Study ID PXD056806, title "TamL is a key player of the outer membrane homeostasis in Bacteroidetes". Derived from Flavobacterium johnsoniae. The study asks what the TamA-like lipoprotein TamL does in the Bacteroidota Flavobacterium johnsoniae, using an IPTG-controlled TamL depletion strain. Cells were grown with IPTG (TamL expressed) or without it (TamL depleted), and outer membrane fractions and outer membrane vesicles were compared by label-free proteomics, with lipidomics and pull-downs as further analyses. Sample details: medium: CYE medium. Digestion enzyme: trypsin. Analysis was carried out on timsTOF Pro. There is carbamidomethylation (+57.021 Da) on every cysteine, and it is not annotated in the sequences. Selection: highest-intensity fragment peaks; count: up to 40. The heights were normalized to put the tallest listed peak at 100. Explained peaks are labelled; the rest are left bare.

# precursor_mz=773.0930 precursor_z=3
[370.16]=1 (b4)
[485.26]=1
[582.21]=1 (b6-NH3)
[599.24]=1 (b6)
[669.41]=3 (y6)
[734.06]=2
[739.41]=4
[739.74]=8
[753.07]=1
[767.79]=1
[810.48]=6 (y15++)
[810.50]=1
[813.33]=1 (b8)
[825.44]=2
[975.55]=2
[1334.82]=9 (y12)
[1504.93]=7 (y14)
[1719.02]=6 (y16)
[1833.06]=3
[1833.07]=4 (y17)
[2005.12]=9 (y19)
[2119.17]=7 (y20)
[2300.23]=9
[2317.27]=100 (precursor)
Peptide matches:
1. TPNGDNVDGIPVILSRPINLGR	fairly high
Molecular formula: C100H169N31O32; Calculated mass: 2316.2550 Da; Precursor error: +0.9 ppm; Backbone bonds with an ion: 9 of 21; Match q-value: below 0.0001; Taxon: Flavobacterium johnsoniae